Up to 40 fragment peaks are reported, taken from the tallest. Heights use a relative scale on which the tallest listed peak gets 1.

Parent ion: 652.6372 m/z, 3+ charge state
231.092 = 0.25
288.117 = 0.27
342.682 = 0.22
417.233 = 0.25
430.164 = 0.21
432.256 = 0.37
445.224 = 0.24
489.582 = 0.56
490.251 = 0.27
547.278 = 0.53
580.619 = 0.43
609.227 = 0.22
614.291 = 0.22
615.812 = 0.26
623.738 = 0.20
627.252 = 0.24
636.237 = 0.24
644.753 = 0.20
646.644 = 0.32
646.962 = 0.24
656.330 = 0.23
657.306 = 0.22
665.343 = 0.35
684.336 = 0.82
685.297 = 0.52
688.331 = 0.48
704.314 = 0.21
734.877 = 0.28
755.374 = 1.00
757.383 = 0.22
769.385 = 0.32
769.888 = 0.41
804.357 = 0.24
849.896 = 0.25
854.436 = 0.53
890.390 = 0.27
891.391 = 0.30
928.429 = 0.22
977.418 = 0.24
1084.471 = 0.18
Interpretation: TDAMAHVAGFTVAHDVSAR
Reliability: fairly confident
Modified residues: none
Calculated mass: 1954.9319 Da
Precursor error: -21.5 ppm
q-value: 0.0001
Termini: one end was not made by the enzyme
Residues the ladder does not order: T1-D2, A5-H6, A8-T11, V16-R19
Labelled peaks: b3+ (288.117), y4+ (432.256), y5+ (547.278), y17+++ (580.619), y12++ (615.812), b6+ (627.252), p-H2O+++ (646.644), p-NH3+++ (646.962), y13-H2O++ (656.330), y13++ (665.343), y6+ (684.336), y7+ (755.374), y15++ (769.385), y15++ iso1 (769.888), y8+ (854.436), b11-H2O+ (1084.471)

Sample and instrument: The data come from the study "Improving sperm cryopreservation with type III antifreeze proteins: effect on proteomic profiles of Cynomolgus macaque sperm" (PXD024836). Sample conditions: organism: Macaca fascicularis; material: sperm. Proteins were digested with trypsin. MS instrument: timsTOF Pro.